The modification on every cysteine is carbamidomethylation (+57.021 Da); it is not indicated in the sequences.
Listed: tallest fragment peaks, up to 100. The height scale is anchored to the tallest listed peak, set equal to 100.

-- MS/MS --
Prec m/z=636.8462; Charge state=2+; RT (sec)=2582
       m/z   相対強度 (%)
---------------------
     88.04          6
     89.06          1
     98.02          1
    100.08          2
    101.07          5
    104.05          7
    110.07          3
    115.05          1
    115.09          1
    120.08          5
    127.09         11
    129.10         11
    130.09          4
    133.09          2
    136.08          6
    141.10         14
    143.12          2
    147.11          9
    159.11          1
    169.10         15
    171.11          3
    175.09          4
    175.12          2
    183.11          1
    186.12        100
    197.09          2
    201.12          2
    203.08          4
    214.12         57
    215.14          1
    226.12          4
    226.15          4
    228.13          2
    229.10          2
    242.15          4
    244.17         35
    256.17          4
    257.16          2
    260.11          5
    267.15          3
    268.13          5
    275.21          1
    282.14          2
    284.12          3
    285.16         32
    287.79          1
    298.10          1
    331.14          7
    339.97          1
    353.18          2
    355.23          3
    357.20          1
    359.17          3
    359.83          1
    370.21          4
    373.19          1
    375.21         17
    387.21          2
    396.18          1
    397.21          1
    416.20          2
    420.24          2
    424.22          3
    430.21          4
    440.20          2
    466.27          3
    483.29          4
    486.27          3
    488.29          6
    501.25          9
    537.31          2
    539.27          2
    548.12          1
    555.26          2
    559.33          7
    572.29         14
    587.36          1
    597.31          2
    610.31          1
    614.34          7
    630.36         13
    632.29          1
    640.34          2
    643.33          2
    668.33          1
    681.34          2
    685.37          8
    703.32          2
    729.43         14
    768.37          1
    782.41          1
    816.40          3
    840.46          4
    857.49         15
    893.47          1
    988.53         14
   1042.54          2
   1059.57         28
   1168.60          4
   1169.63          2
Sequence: NVAMQVAAIMPK
Assignment confidence: very high, 99%
Alternatives: none close
Formula: C55H97N15O15S2
Calculated monoisotopic mass: 1271.6730 Da
Share of listed intensity explained: 71%
Cleavages seen: 10 of 11
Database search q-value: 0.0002
Source protein: Elongation factor Ts (tsf, B0MDL8)
Taxon: Anaerostipes caccae
Residues whose order the peaks leave open: N1-V2
Marked peaks: 186.12 a2+, 214.12 b2+, 244.17 y2+, 285.16 b3+, 1059.57 y10+, 375.21 y3+, 857.49 y8+, 988.53 y9+, 729.43 y7+, 630.36 y6+, 129.10 y1-H2O+, 147.11 y1+, 104.05 immonium M, 559.33 y5+, 331.14 int. AMQ, 488.29 y4+, 101.07 immonium Q, 260.11 int. MQ, 268.13 b3-NH3+, 370.21 int. QVAA, 256.17 int. AAI, 242.15 int. VAA, 175.09 int. AM-CO, 430.21 int. VAMQ, 226.15 y2-H2O+, 130.09 y1-NH3+, 203.08 int. AM, 355.23 int. VAAI, 267.15 b3-H2O+, 359.17 int. MQV, 171.11 int. VA, 197.09 b2-NH3+, 387.21 int. AAIM, 416.20 b4+, 257.16 a3+, 643.33 b6+, 228.13 int. QV, 1042.54 y10-NH3+, 229.10 int. MP, 143.12 int. VA-CO, 357.20 y3-H2O+, 768.37 b8-NH3+

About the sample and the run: Organisms in this study: Anaerostipes caccae and Pseudoramibacter alactolyticus. Sample conditions: material: cells; time: mid-exponential phase. Cleavage enzyme: trypsin. Acquired on Q Exactive with HCD.